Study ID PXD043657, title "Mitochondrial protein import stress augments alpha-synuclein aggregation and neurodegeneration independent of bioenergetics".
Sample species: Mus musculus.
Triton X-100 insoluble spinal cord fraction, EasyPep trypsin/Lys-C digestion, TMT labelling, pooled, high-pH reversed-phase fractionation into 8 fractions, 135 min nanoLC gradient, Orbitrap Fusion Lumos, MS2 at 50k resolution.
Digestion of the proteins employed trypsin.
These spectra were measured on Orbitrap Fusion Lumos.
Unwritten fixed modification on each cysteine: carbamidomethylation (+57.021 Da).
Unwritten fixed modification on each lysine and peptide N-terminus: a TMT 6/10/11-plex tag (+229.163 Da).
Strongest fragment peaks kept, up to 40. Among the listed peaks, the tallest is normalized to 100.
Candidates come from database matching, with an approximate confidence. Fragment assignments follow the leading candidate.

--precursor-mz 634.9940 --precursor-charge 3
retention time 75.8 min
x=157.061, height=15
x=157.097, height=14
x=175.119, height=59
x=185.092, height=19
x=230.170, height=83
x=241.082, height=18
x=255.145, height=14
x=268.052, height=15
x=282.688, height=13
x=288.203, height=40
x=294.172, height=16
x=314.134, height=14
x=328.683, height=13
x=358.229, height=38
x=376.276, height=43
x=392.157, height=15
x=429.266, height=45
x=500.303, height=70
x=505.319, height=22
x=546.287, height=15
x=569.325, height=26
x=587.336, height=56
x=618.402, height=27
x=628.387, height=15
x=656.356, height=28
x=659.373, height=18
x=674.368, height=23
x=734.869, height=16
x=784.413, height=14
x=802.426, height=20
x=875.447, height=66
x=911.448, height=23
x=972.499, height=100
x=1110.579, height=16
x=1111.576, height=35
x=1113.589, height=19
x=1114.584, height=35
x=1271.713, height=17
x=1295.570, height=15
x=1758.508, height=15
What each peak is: 175.119 (y1) | 288.203 (y2) | 546.287 (y4) | 659.373 (y5) | 875.447 (y7) | 972.499 (y8) | 358.229 (b1) | 429.266 (b2) | 500.303 (b3) | 587.336 (b4) | 674.368 (b5) | 802.426 (b6) | 569.325 (b4-18) | 656.356 (b5-18) | 784.413 (b6-18) | 157.097 (internal-PS-28) | 185.092 (internal-PS) | 314.134 (internal-EPS) | 230.170 (tag ion)
Ranking:
1. QAASSQEPSELEELR: 0.99
Modifications: only the fixed ones
Elemental formula: C76[13C]4H132N21[15N]O31
Monoisotopic mass: 1901.9533 Da
Mass error: +3.6 ppm
Matched intensity: 64%
Bond coverage: 12 of 14
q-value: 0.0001
Residues whose order the peaks leave open: S9-E10